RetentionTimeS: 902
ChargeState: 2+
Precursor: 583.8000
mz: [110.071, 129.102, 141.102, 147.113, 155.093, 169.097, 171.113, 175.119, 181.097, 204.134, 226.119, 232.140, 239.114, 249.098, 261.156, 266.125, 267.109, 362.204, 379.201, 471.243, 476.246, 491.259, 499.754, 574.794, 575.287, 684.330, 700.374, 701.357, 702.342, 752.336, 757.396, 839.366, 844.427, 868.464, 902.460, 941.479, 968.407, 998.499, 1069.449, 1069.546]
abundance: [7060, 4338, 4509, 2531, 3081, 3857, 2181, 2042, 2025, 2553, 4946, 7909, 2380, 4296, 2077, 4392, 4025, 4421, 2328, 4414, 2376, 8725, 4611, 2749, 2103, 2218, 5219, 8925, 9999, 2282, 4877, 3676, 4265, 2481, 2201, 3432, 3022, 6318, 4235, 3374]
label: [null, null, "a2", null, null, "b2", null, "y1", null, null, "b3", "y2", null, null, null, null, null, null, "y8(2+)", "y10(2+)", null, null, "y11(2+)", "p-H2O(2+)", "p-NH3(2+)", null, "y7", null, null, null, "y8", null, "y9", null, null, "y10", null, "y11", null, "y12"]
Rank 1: PAGPSGPAGKDGR
Estimated confidence: 99%
Chemical formula: C48H79N17O17
Error: +1.3 ppm
Bonds covered: 8 of 12
From protein: Collagen alpha-2(I) chain (COL1A2, P08123)
Taxon: Homo sapiens
Precursor neutral mass: 1165.585 Da
Residues whose order the peaks leave open: P7-D11

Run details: The sample derives from Homo sapiens. Peptide fragmentation: HCD.